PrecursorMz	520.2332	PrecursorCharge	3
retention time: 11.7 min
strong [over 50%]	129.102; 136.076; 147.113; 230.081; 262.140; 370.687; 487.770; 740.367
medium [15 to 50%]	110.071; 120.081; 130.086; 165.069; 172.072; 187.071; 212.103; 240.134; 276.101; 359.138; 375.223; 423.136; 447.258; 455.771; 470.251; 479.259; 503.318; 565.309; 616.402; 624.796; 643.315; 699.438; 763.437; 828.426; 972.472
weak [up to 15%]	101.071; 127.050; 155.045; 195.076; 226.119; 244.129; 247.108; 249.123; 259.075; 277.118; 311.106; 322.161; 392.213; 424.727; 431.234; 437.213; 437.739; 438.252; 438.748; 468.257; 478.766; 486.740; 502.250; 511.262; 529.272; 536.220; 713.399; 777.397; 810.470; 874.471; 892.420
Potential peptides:
  YM[Oxidation]FEAEDKHTSGK (prob. 0.90)
Modifications: oxidation on M2
Theoretical neutral mass: 1557.6770 Da
Share of listed intensity explained: 26%
Bonds covered: 5 of 12
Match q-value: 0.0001
Protein match: Titin (TTN, Q8WZ42)
Residues the ladder does not order: Y1-M2, F3-E4, A5-K8, T10-G12
What each peak is: y1-H2O at 129.10; y1 at 147.11; Imm-Y at 136.08; y1-NH3 at 130.09; Imm-H at 110.07; y9 at 972.47; y11^2 at 624.80; Imm-F at 120.08; y5 at 529.27; b2-CH4SO at 247.11; y9^2 at 486.74; y5-H2O at 511.26; y4 at 392.21; b2 at 311.11

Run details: The sample material stems from Homo sapiens. Sample conditions: material: right atrium biopsy; clinical group: mitral valve regurgitation; fraction: 10. Proteins were cut into peptides with trypsin. Spectra were acquired by HCD fragmentation; the instrument was Q Exactive.